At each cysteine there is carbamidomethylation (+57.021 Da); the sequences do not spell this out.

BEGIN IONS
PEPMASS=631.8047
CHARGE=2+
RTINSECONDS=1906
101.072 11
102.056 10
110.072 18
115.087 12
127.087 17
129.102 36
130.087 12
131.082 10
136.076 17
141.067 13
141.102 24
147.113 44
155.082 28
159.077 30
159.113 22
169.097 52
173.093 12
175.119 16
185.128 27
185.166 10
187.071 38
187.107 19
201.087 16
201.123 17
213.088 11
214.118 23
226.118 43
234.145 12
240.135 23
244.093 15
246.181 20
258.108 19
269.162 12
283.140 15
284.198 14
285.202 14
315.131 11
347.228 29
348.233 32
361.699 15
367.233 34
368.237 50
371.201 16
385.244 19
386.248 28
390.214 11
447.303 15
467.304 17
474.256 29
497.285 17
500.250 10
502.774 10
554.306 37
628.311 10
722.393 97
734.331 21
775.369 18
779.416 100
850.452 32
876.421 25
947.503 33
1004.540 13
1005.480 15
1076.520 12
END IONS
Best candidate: VSAETFQEHSK
Probability: 0.99
Chemical formula: C54H83N15O20
Calculated mass: 1261.5939 Da
Share of listed intensity explained: 24%
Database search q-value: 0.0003
Observed mass: 1261.595 Da
Annotation: 101.07 imm. Q, 102.06 imm. E, 110.07 imm. H, 129.10 y1-H2O, 130.09 y1-NH3, 147.11 y1, 159.11 a2, 169.10 b2-H2O, 187.11 b2, 234.15 y2, 240.14 b3-H2O, 371.20 y3, 500.25 y4, 628.31 y5, 775.37 y6, 876.42 y7, 1005.48 y8, 1076.52 y9

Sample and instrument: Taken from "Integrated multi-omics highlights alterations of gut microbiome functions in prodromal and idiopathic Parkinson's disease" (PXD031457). Experimental condition: organism: human gut metagenome; material: feces. The protease used was trypsin. The spectra were recorded on Q Exactive HF.